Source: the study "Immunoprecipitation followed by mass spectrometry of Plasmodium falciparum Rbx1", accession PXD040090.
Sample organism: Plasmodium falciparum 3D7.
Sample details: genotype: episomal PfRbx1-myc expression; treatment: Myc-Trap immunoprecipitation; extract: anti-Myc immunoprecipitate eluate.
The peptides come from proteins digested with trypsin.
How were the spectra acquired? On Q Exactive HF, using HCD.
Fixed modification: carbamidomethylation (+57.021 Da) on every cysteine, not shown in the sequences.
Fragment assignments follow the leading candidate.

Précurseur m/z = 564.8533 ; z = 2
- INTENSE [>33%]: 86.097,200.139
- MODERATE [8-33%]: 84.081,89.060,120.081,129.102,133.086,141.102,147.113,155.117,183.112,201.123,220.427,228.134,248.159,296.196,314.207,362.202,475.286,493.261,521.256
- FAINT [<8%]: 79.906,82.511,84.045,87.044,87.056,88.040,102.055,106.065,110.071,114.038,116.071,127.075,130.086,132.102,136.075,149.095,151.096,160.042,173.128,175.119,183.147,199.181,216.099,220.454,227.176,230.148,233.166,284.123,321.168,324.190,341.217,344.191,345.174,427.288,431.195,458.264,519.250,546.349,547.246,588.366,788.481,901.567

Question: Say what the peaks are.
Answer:
| m/z | ion |
|---|---|
| 147.113 | y_1 |
| 248.159 | y_2 |
| 362.202 | y_3 |
| 475.286 | y_4 |
| 588.366 | y_5 |
| 788.481 | y_7 |
| 901.567 | y_8 |
| 228.134 | b_2 |
| 341.217 | b_3 |
| 129.102 | y_1-H2O |
| 130.086 | y_1-NH3 |
| 230.148 | y_2-H2O |
| 344.191 | y_3-H2O |
| 345.174 | y_3-NH3 |
| 458.264 | y_4-NH3 |
| 324.190 | b_3-NH3 |
| 87.056 | a_1 |
| 200.139 | a_2 |
| 173.128 | int(LS-CO) |
| 183.112 | int(LS-H2O) |
| 199.181 | int(IL-CO) |
| 201.123 | int(LS) |
| 216.099 | int(NT) |
| 227.176 | int(IL) |
| 296.196 | int(ILS-H2O) |
| 314.207 | int(ILS) |
| 427.288 | int(ILSL) |
| 84.081 | imm K-NH3 |
| 86.097 | imm L/I |

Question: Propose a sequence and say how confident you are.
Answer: NILSLLLNTK
Confidence: 99%

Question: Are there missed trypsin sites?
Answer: Missed sites: 0.

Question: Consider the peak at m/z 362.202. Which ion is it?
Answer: Assignment for m/z 362.202: y_3, i.e. the last 3 residues (NTK), charge 1+.

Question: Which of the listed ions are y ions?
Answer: y1, y2, y3, y4, y5, y7 and y8.

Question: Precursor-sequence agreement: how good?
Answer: A theoretical m/z of 564.8530 puts the error at +0.6 ppm.